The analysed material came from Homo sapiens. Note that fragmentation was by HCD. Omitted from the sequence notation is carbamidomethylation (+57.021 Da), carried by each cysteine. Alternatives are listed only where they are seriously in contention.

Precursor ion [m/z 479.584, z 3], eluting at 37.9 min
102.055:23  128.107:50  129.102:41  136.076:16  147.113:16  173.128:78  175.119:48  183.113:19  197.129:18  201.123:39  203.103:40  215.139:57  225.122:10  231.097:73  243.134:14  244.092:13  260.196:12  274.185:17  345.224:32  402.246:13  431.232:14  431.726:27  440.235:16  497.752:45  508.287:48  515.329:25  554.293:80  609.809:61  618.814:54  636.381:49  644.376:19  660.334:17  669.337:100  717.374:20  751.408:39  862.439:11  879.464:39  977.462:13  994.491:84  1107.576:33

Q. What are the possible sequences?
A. VTEIDQDKYAVR
Posterior probability: 99%
Also possible: none

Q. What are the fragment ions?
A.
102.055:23 [imm(E)]  128.107:50 [?]  129.102:41 [?]  136.076:16 [imm(Y)]  147.113:16 [?]  173.128:78 [a2]  175.119:48 [y1]  183.113:19 [b2-H2O]  197.129:18 [?]  201.123:39 [b2]  203.103:40 [internal TE-CO]  215.139:57 [internal EI-CO]  225.122:10 [internal EI-H2O]  231.097:73 [internal TE]  243.134:14 [internal EI]  244.092:13 [internal DQ]  260.196:12 [?]  274.185:17 [y2]  345.224:32 [y3]  402.246:13 [?]  431.232:14 [y7-H2O²⁺]  431.726:27 [y7-NH3²⁺]  440.235:16 [y7²⁺]  497.752:45 [y8²⁺]  508.287:48 [y4]  515.329:25 [?]  554.293:80 [y9²⁺]  609.809:61 [y10-H2O²⁺]  618.814:54 [y10²⁺]  636.381:49 [y5]  644.376:19 [?]  660.334:17 [y11-H2O²⁺]  669.337:100 [y11²⁺]  717.374:20 [?]  751.408:39 [y6]  862.439:11 [y7-NH3]  879.464:39 [y7]  977.462:13 [y8-NH3]  994.491:84 [y8]  1107.576:33 [y9]

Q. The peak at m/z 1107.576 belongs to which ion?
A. The ion y9 accounts for m/z 1107.576: the last 9 residues (IDQDKYAVR), charge 1+.